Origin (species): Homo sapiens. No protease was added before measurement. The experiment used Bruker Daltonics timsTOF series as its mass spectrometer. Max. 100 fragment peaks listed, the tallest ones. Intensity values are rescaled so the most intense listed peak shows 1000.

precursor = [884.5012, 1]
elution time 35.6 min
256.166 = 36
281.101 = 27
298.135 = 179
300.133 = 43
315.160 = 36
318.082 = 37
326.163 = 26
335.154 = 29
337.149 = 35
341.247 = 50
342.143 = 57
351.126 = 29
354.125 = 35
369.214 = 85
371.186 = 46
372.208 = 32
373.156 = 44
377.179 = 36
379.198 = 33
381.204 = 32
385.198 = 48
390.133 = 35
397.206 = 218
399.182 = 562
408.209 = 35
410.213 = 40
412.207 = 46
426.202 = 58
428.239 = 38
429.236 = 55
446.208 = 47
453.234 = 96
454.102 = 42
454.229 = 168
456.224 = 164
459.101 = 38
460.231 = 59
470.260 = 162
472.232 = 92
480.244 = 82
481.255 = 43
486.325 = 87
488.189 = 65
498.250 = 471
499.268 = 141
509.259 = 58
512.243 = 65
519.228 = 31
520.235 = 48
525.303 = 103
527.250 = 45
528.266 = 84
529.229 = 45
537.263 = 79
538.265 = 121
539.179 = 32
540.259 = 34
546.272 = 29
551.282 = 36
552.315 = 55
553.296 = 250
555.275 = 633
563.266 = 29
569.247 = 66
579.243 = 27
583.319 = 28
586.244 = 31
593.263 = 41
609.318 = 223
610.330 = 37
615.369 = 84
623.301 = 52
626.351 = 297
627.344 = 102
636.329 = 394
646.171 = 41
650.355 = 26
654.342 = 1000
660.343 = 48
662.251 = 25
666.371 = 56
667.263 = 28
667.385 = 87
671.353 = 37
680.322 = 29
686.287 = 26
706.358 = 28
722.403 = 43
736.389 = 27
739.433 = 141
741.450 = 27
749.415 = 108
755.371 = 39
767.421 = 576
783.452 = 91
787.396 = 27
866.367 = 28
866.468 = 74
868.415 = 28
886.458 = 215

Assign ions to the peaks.
* 256.166 = int(VGV)
* 298.135 = int(PAE)
* 371.186 = a4
* 385.198 = int(EVGV)
* 397.206 = int(PAEV)
* 399.182 = b4
* 454.229 = int(PAEVG)
* 470.260 = a5
* 480.244 = b5-H2O
* 481.255 = b5-H2O M+1
* 486.325 = y5
* 498.250 = b5
* 537.263 = b6-H2O
* 553.296 = int(PAEVGV)
* 555.275 = b6
* 615.369 = y6
* 626.351 = a7
* 627.344 = a7 M+1
* 636.329 = b7-H2O
* 654.342 = b7
* 739.433 = a8
* 749.415 = b8-H2O
* 767.421 = b8
* 783.452 = y8

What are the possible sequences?
TPAEVGVLV, probability 99%

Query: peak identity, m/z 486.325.
The ion at m/z 486.325 is y5, corresponding to the last 5 residues (VGVLV), charge 1+.

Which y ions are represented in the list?
y5, y6 and y8.

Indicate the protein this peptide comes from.
Profilin-1 (PFN1, P07737), residues 44 to 52.